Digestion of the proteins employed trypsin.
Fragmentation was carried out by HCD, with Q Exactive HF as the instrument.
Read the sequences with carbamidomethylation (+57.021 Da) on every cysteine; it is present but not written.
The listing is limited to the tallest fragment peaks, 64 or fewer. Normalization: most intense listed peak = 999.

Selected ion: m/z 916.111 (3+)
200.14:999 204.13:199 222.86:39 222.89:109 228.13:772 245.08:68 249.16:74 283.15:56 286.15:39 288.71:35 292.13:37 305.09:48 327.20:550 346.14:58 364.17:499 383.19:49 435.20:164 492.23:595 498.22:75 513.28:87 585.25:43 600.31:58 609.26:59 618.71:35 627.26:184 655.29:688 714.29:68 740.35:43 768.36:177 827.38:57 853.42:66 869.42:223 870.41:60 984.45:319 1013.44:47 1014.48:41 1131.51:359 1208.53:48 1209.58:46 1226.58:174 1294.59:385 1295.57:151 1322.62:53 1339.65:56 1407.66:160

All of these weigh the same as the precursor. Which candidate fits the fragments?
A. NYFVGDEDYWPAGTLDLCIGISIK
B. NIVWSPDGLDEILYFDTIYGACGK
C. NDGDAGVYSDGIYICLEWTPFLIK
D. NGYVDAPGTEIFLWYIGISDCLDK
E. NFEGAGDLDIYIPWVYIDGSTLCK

B: NIVWSPDGLDEILYFDTIYGACGK. Matched b and y fragment ions: 0 for A, 17 for B, 0 for C, 0 for D and 0 for E.

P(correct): 99%
Peak annotations: 200.14 is a2; 204.13 is y2; 228.13 is b2; 245.08 is int. DE; 286.15 is int. VW; 292.13 is int. YGA; 327.20 is b3; 364.17 is y3; 383.19 is int. PDGL; 435.20 is y4; 492.23 is y5; 498.22 is int. PDGLD; 513.28 is b4; 600.31 is b5; 627.26 is int. PDGLDE; 655.29 is y6; 768.36 is y7; 869.42 is b8; 984.45 is y9; 1131.51 is y10; 1226.58 is b11; 1294.59 is y11; 1322.62 is b12-NH3; 1339.65 is b12; 1407.66 is y12